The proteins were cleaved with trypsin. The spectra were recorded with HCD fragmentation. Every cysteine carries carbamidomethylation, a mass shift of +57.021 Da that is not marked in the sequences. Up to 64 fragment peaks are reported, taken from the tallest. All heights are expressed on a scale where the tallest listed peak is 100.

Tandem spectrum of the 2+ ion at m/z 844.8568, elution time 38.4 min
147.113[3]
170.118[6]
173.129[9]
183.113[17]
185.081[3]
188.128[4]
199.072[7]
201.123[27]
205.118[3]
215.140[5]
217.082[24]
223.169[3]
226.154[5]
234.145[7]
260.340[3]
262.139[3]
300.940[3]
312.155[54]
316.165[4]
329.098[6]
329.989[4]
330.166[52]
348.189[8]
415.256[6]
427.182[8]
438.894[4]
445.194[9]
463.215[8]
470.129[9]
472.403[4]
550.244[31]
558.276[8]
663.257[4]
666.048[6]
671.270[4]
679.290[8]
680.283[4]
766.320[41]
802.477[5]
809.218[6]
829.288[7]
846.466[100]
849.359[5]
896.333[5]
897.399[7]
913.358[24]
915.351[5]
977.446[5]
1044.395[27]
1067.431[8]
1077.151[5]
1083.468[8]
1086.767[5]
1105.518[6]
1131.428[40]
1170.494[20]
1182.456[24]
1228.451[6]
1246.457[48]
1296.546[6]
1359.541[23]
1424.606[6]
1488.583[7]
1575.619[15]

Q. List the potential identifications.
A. ISELDSMM[Oxidation]SESDNSK
ID confidence: very strong

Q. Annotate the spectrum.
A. 147.113 y1; 234.145 y2; 348.189 y3; 463.215 y4; 550.244 y5; 679.290 y6; 766.320 y7; 913.358 y8; 1044.395 y9; 1131.428 y10; 1246.457 y11; 1359.541 y12; 1488.583 y13; 1575.619 y14; 201.123 b2; 330.166 b3; 558.276 b5; 849.359 y8-64; 896.333 y8-17; 1067.431 y10-64; 1182.456 y11-64; 1228.451 y11-18; 671.270 y12-18^2; 183.113 b2-18; 312.155 b3-18; 173.129 a2; 199.072 int SE-18; 217.082 int SE; 445.194 int SELD

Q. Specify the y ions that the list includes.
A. y1, y2, y3, y4, y5, y6, y7, y8, y9, y10, y11, y12, y13 and y14.

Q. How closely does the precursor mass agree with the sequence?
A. Error +4.4 ppm vs. calculated m/z 844.8531.

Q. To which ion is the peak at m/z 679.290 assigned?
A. The peak at m/z 679.290 comes from y6, that is, the last 6 residues (ESDNSK), charge 1+.